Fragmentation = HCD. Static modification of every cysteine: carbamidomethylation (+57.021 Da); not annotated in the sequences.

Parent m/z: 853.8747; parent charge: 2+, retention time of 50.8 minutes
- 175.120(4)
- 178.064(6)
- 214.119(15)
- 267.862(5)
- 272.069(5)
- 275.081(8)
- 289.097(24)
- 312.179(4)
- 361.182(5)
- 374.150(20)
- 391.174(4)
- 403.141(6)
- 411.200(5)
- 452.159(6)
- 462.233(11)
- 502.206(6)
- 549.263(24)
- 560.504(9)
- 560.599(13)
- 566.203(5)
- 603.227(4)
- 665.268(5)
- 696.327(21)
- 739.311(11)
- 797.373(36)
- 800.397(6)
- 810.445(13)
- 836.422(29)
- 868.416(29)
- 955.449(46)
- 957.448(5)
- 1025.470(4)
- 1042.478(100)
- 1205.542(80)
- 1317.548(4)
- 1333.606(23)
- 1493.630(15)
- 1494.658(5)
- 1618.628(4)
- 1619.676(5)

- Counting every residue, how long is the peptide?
  15 residues.

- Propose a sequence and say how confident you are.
  #1 VNCQYSSATFSTGER: 0.99

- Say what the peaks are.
  175.120 y1, 214.119 b2, 275.081 NC internal, 289.097 CQ internal, 361.182 y3, 374.150 b3, 403.141 NCQ internal, 452.159 CQY internal, 462.233 y4, 502.206 b4, 549.263 y5, 566.203 NCQY internal, 665.268 b5, 696.327 y6, 797.373 y7, 868.416 y8, 955.449 y9, 1042.478 y10, 1205.542 y11, 1333.606 y12, 1493.630 y13